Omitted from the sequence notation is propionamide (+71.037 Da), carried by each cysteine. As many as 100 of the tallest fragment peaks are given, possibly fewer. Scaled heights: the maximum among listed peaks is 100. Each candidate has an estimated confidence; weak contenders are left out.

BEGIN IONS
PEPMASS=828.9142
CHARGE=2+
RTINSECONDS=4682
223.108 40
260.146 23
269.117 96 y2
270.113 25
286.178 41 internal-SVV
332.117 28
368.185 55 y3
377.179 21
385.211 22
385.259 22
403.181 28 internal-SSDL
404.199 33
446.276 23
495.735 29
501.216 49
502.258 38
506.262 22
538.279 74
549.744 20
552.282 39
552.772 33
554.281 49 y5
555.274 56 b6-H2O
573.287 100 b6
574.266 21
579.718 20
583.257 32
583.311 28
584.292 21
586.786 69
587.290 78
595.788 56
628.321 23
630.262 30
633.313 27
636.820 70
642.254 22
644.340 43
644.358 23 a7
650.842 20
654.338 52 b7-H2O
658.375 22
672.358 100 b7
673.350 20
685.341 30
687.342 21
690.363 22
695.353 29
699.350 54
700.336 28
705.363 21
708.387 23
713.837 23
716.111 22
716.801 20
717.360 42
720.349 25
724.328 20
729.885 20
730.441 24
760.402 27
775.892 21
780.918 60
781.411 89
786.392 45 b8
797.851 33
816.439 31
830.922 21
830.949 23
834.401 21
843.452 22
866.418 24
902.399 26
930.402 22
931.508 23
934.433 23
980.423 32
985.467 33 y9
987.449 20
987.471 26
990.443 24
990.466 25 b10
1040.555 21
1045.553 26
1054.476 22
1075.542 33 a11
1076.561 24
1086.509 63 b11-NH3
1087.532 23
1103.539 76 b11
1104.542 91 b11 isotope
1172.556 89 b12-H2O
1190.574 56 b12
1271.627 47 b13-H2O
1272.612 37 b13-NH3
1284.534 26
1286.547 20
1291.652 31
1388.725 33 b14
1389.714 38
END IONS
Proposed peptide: VASSDLVNM[Oxidation]GISVVSY
Confidence: 0.99
Share of listed intensity explained: 34%
Bonds covered: 8 of 15
Source protein: Flotillin-1 (FLOT1, O75955)
Species: Homo sapiens
Order taken from the database: V1-L6, M9-G10, S15-Y16

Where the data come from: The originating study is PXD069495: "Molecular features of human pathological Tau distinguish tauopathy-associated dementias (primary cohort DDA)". Derived from Homo sapiens. Sample conditions: material: cerebral cortex; clinical group: Alzheimer disease; extract: sarkosyl-insoluble fraction. Proteins were subjected to digestion with trypsin. Instrument of acquisition: timsTOF Pro.